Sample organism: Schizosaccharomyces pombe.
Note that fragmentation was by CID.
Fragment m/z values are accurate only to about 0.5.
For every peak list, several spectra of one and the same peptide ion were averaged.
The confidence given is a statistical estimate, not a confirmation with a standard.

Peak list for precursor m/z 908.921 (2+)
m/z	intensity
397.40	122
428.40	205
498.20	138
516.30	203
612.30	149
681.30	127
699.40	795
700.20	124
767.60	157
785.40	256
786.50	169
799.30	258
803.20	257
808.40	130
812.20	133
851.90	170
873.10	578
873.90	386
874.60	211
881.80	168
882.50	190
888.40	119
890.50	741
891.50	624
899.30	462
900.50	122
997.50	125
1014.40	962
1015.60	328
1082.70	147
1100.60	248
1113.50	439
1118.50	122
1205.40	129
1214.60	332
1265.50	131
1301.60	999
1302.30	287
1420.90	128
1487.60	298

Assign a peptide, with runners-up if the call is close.
NSQWSTVDSLSNTSYK
Chance of being right: 99%

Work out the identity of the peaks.
397.40 is y3, 612.30 is y5, 699.40 is y6, 812.20 is y7, 899.30 is y8, 1014.40 is y9, 1113.50 is y10, 1214.60 is y11, 1301.60 is y12, 1487.60 is y13, 808.40 is y14++, 851.90 is y15++, 516.30 is b4, 803.20 is b7, 1118.50 is b10, 1205.40 is b11, 681.30 is y6-H2O, 997.50 is y9-NH3, 785.40 is b7-H2O, 1100.60 is b10-H2O, 498.20 is y4 or b4-H2O, 786.50 is b7-H2O isotope, 1015.60 is y9 isotope

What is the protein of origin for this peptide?
Tyrosine-protein phosphatase 1 (pyp1, P27574), residues 282 to 297.

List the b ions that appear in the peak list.
b4, b7, b10 and b11.